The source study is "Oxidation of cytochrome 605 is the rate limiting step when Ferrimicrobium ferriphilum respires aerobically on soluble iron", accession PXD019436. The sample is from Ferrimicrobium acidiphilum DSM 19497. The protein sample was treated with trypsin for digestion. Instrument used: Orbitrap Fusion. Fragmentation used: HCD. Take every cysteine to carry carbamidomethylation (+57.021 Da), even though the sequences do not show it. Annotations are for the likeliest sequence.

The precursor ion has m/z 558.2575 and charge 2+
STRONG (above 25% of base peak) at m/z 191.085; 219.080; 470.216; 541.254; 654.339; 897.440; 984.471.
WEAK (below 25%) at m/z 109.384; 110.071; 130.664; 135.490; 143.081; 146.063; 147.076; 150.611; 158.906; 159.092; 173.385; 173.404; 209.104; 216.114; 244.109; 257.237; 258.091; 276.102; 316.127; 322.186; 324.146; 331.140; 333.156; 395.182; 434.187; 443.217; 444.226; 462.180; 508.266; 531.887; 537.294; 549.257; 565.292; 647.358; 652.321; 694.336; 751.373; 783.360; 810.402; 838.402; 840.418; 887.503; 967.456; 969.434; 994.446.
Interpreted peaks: 110.071 imm H | 147.076 y1 | 159.092 imm W | 191.085 a2 | 209.104 internal-AH | 216.114 internal-GW-CO | 219.080 b2 | 244.109 internal-GW | 258.091 b3-H2O | 276.102 b3 | 316.127 y2-NH3 | 322.186 internal-LAH | 324.146 internal-HW | 331.140 internal-SGW | 333.156 y2 | 395.182 internal-AHW | 434.187 a4 | 444.226 internal-SGWL | 462.180 b4 | 470.216 y3 | 508.266 internal-WLAH | 541.254 y4 | 549.257 p-H2O++ | 654.339 y5 | 783.360 b7 | 840.418 y6 | 897.440 y7 | 969.434 b8 | 984.471 y8
Interpretation: MSGWLAHWQ, very strong
Molecular formula: C52H70N14O12S
Calculated monoisotopic mass: 1114.5018 Da
Error: -1.2 ppm
Intensity explained: 78%
Backbone bonds with an ion: 8 of 8
Protein: Citrate synthase (aarA, A0A0D8FWD8)
Taxon: Ferrimicrobium acidiphilum
Termini: one end was not made by the enzyme